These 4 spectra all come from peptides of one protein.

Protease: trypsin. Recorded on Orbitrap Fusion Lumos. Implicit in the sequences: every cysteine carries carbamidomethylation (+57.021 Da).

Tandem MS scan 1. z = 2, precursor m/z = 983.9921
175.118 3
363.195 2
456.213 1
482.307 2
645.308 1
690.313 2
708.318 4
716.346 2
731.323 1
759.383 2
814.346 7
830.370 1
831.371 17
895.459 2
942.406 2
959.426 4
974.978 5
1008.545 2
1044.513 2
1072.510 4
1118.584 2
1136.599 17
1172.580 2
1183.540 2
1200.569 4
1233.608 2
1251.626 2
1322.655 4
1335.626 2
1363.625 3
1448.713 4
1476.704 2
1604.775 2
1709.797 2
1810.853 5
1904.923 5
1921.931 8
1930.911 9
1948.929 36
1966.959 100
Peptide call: RTSGGWADQLQYLQTSR (confidence 99%)
What each peak is:
175.118 3 y1
363.195 2 y3
456.213 1 none
482.307 2 none
645.308 1 b6
690.313 2 none
708.318 4 none
716.346 2 b7
731.323 1 none
759.383 2 none
814.346 7 b8-17
830.370 1 none
831.371 17 b8
895.459 2 y7
942.406 2 b9-17
959.426 4 b9
974.978 5 precursor-18(2+)
1008.545 2 y8
1044.513 2 a10
1072.510 4 b10
1118.584 2 y9-18
1136.599 17 y9
1172.580 2 a11
1183.540 2 b11-17
1200.569 4 b11
1233.608 2 y10-18
1251.626 2 y10
1322.655 4 y11
1335.626 2 none
1363.625 3 b12
1448.713 4 a13
1476.704 2 b13
1604.775 2 b14
1709.797 2 y15
1810.853 5 y16
1904.923 5 none
1921.931 8 none
1930.911 9 none
1948.929 36 none
1966.959 100 precursor

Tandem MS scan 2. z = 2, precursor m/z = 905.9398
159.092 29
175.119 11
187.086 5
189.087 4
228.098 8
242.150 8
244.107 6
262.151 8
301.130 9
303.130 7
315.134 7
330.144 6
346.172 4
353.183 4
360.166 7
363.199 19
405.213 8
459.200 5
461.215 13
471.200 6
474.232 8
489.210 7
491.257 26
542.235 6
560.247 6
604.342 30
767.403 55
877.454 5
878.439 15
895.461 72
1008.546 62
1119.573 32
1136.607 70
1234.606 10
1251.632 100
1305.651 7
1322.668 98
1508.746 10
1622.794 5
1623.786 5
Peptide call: TSGGWADQLQYLQTSR (confidence 99%)
What each peak is:
159.092 29 imm W
175.119 11 y1
187.086 5 none
189.087 4 b2
228.098 8 b3-18
242.150 8 int(QL)
244.107 6 int(GW)
262.151 8 y2
301.130 9 int(GGW)
303.130 7 b4
315.134 7 none
330.144 6 none
346.172 4 y3-17
353.183 4 none
360.166 7 none
363.199 19 y3
405.213 8 int(LQY)
459.200 5 none
461.215 13 a5
471.200 6 b5-18
474.232 8 y4-17
489.210 7 b5
491.257 26 y4
542.235 6 b6-18
560.247 6 b6
604.342 30 y5
767.403 55 y6
877.454 5 y7-18
878.439 15 y7-17
895.461 72 y7
1008.546 62 y8
1119.573 32 y9-17
1136.607 70 y9
1234.606 10 y10-17
1251.632 100 y10
1305.651 7 y11-17
1322.668 98 y11
1508.746 10 y12
1622.794 5 y14
1623.786 5 y14 13C

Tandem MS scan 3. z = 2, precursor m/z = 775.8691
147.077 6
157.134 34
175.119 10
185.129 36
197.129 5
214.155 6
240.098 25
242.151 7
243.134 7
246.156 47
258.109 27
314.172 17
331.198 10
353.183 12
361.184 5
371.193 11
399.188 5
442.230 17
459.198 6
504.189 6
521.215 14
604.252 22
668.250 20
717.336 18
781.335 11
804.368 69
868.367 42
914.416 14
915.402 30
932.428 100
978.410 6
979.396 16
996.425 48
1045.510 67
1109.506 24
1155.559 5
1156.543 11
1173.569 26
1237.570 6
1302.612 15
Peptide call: ALEQIQSIM[+15.9949]CDAR (confidence 99%)
What each peak is:
147.077 6 none
157.134 34 a2
175.119 10 y1
185.129 36 b2
197.129 5 none
214.155 6 int(QI-28)
240.098 25 int(EQ-18)
242.151 7 int(QI)
243.134 7 int(LE)
246.156 47 y2
258.109 27 int(EQ)
314.172 17 b3
331.198 10 none
353.183 12 int(LEQ-18)
361.184 5 y3
371.193 11 int(LEQ)
399.188 5 none
442.230 17 b4
459.198 6 none
504.189 6 y4-17
521.215 14 y4
604.252 22 y5-64
668.250 20 y5
717.336 18 y6-64
781.335 11 y6
804.368 69 y7-64
868.367 42 y7
914.416 14 none
915.402 30 none
932.428 100 y8-64
978.410 6 y8-18
979.396 16 y8-17
996.425 48 y8
1045.510 67 y9-64
1109.506 24 y9
1155.559 5 none
1156.543 11 none
1173.569 26 y10-64
1237.570 6 y10
1302.612 15 y11-64

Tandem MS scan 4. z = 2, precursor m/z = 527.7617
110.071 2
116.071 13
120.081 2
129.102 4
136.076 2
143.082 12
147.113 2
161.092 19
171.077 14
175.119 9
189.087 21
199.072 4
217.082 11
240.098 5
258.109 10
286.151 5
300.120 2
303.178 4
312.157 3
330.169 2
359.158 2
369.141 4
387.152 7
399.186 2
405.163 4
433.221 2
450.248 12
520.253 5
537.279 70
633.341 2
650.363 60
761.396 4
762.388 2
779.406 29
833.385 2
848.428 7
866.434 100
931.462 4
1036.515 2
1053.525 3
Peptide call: STSEISFQR (confidence 99%)
What each peak is:
110.071 2 none
116.071 13 none
120.081 2 imm F
129.102 4 none
136.076 2 none
143.082 12 none
147.113 2 none
161.092 19 a2
171.077 14 b2-18
175.119 9 y1
189.087 21 b2
199.072 4 int(SE-18)
217.082 11 int(SE)
240.098 5 none
258.109 10 b3-18
286.151 5 y2-17
300.120 2 none
303.178 4 y2
312.157 3 int(SEI-18)
330.169 2 int(SEI)
359.158 2 none
369.141 4 none
387.152 7 b4-18
399.186 2 none
405.163 4 b4
433.221 2 y3-17
450.248 12 y3
520.253 5 y4-17
537.279 70 y4
633.341 2 y5-17
650.363 60 y5
761.396 4 y6-18
762.388 2 none
779.406 29 y6
833.385 2 none
848.428 7 y7-18
866.434 100 y7
931.462 4 none
1036.515 2 none
1053.525 3 none

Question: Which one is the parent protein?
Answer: Uncharacterized protein (g.33526, A0A1B6EZ02, Cuerna arida).

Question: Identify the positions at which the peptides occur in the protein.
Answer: STSEISFQR (104-112), RTSGGWADQLQYLQTSR (124-140), TSGGWADQLQYLQTSR (125-140), ALEQIQSIMCDAR (260-272).

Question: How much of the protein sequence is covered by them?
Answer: covered=39; length=287 residues; coverage=14%